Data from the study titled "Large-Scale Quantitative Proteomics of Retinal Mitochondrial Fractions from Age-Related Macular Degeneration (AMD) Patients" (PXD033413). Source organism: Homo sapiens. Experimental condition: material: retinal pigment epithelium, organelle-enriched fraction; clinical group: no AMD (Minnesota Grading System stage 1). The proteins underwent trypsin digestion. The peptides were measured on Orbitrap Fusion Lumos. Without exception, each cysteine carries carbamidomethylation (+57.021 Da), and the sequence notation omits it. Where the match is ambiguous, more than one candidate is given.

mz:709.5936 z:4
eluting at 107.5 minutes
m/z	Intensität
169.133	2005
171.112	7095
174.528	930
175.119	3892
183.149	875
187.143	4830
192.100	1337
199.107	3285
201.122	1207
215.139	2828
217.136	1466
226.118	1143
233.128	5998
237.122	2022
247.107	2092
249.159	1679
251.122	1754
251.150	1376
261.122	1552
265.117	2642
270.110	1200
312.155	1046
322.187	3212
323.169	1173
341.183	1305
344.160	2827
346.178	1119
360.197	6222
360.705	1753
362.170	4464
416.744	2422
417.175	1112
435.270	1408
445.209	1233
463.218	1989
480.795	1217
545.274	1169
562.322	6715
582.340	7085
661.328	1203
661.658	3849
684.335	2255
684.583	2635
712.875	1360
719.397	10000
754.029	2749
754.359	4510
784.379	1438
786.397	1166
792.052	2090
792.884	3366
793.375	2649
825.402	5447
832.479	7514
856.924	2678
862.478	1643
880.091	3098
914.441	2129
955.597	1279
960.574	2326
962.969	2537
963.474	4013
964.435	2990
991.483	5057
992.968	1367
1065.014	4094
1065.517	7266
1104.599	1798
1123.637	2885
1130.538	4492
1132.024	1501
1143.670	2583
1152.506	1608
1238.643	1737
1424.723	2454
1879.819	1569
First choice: TPYTIMFGPDKCGEDYKLHFIFR
Certainty: confident, 99%
Other possibilities: nothing close
Share of listed intensity explained: 76% | Cleavages seen: 20 of 22 | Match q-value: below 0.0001 | Observed mass: 2834.345 Da | Order not shown by the fragments: G13-D15
Marked peaks: y5 719.397; y6 832.479; y17²⁺ M+1 1065.517; a2 171.112; y4 582.340; y8²⁺ 562.322; y5²⁺ 360.197; internal PY-CO 233.128; y20³⁺ 825.402; y16²⁺ 991.483; internal TI-CO 187.143; y18³⁺ M+1 754.359; y18²⁺ 1130.538; b3 362.170; y17²⁺ 1065.014; y15²⁺ M+1 963.474; y1 175.119; y12²⁺ 792.884; b2 199.107; y2 322.187; y8 1123.637; internal TI 215.139; b3-H2O 344.160; y18³⁺ 754.029; y13²⁺ 856.924; internal YT 265.117; y22⁴⁺ M+1 684.583; y15²⁺ 962.969; y11 1424.723; y6²⁺ 416.744; y7 960.574; y22⁴⁺ 684.335; y14²⁺ 914.441; internal YT-H2O 247.107; internal YT-CO 237.122; b4 463.218; internal PY 261.122; y3 435.270; internal LH 251.150; y11²⁺ 712.875; internal PDK 341.183; b4-H2O 445.209; y7²⁺ 480.795; y16³⁺ 661.328; internal GPD 270.110; internal TIM 346.178; internal FGPD 417.175